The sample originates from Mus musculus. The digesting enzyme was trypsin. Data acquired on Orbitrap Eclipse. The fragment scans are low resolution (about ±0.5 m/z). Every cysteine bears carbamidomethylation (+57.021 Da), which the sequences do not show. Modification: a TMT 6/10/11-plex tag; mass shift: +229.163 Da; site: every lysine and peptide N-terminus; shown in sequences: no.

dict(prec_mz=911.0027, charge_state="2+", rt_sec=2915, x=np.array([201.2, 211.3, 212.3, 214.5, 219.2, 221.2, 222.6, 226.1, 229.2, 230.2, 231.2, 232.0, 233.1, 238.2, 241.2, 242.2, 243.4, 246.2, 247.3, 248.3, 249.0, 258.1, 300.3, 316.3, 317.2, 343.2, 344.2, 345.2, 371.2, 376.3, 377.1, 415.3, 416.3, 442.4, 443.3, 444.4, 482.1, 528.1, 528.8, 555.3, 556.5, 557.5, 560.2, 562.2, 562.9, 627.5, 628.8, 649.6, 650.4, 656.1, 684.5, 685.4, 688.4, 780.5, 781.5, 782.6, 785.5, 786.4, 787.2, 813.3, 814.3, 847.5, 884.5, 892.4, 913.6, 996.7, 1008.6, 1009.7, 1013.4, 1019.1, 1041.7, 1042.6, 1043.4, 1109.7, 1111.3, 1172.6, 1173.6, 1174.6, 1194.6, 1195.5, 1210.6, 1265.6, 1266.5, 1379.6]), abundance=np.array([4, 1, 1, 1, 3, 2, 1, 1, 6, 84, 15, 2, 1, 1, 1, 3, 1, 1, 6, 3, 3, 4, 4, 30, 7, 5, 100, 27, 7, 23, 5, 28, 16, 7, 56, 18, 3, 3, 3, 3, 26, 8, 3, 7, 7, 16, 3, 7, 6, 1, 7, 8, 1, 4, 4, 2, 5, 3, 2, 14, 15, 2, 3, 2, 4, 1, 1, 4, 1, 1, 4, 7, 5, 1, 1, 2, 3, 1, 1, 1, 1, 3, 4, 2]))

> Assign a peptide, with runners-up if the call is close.
NVLAGEVEMSWK
Confidence in the match: 99%

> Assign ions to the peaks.
376.3 -> y(1); 562.2 -> y(2); 780.5 -> y(4); 1265.6 -> y(9); 344.2 -> b(1); 443.3 -> b(2); 556.5 -> b(3); 627.5 -> b(4); 684.5 -> b(5); 813.3 -> b(6); 1041.7 -> b(8); 892.4 -> y(5)-NH3; 316.3 -> a(1); 415.3 -> a(2); 785.5 -> a(6); 884.5 -> a(7); 377.1 -> y(1) M+1; 444.4 -> b(2) M+1; 557.5 -> b(3) M+1

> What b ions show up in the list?
b1, b2, b3, b4, b5, b6 and b8.

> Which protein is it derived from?
Villin-1 (Vil1, Q62468), residues 147 to 158.

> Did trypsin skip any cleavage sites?
None.